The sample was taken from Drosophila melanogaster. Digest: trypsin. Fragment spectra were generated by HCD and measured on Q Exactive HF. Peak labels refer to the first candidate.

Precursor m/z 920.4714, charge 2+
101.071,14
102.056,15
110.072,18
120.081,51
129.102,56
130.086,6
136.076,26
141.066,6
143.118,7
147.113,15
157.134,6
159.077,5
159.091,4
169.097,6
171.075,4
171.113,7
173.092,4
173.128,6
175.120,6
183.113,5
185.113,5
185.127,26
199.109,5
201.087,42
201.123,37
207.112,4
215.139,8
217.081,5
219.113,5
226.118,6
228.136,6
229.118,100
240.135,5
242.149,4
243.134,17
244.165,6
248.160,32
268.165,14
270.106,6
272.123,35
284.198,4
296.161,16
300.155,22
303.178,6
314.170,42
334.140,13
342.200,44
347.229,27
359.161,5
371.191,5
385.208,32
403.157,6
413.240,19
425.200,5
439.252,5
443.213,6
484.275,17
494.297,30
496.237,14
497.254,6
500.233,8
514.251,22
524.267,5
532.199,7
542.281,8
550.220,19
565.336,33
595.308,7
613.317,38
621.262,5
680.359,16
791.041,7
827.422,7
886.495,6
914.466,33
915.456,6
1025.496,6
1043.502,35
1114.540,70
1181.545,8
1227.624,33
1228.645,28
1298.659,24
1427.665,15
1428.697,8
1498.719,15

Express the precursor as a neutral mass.
With 1.00728 as the proton mass, (m/z − 1.00728) × 2 = 1838.928 Da.

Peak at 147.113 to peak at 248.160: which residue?
The residue mass of threonine (T) is 101.048, which matches the gap of 101.047.

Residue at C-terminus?
Lysine (K).

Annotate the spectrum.
147.113 → y1 +K
248.160 → y2 +T
347.229 → y3 +V
494.297 → y4 +F
565.336 → y5 +A
680.359 → y6 +D
827.422 → y7 +F
914.466 → y8 +S
1043.502 → y9 +E
1114.540 → y10 +A
1227.624 → y11 +I
1298.659 → y12 +A
229.118 → b2 +VE
342.200 → b3 +L
413.240 → b4 +A
542.281 → b5 +E
613.317 → b6 +A
129.102 → y1-H2O
130.086 → y1-NH3
1025.496 → y9-H2O
524.267 → b5-H2O
595.308 → b6-H2O
201.123 → a2
157.134 → LA-CO internal
173.092 → AE-CO internal
185.127 → LA internal
201.087 → AE internal
215.139 → EL-CO internal
217.081 → ES internal
219.113 → AF internal
243.134 → EL internal
272.123 → AEA internal
296.161 → ELA-H2O internal
314.170 → ELA internal
334.140 → FDA internal
385.208 → LAEA internal
443.213 → ELAE internal
102.056 → immonium E
120.081 → immonium F

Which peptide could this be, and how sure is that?
VELAEAIAESFDAFVTK - 99%

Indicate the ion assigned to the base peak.
The peak at m/z 229.118 is the ion b2, which here means the first 2 residues (VE), charge 1+.

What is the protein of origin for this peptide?
Integrator complex subunit 3 (IntS3, Q7PLS8), residues 580 to 596.